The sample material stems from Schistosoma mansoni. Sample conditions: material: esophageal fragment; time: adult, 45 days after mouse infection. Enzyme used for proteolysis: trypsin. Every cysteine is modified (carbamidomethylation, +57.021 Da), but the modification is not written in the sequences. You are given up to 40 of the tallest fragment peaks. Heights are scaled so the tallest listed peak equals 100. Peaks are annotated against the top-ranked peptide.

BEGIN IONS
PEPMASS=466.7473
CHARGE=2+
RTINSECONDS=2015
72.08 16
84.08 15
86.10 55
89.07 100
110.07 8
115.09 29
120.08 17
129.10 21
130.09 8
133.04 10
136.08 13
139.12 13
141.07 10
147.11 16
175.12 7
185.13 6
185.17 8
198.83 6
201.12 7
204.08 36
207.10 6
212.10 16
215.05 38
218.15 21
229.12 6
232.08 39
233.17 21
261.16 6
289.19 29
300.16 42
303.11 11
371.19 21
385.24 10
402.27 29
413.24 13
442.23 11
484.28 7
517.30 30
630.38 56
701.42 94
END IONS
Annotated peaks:
m/z 84.08: imm K-NH3
m/z 86.10: imm L/I
m/z 129.10: y(1)-H2O
m/z 130.09: y(1)-NH3
m/z 133.04: imm C(cam)
m/z 147.11: y(1)
m/z 185.13: AL internal
m/z 201.12: y(2)-NH3
m/z 204.08: a(2)
m/z 218.15: y(2)
m/z 229.12: LD internal
m/z 232.08: b(2)
m/z 289.19: y(3)
m/z 300.16: ALD internal
m/z 303.11: b(3)
m/z 371.19: DIAA internal
m/z 385.24: y(4)-NH3
m/z 402.27: y(4)
m/z 413.24: ALDI internal
m/z 517.30: y(5)
m/z 630.38: y(6)
m/z 701.42: y(7)
Best hit: ACALDIAAK (almost certain)
Modified residues: only the fixed ones; Molecular formula: C39H69N11O13S; Monoisotopic mass: 931.4797 Da; Error: +0.4 ppm; Backbone bonds with an ion: 7 of 8; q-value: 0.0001; Protein match: Succinate dehydrogenase [ubiquinone] flavoprotein subunit, mitochondrial (G4LY63); Position in protein: 451-459; Order not fixed by the main ion series: A1-C2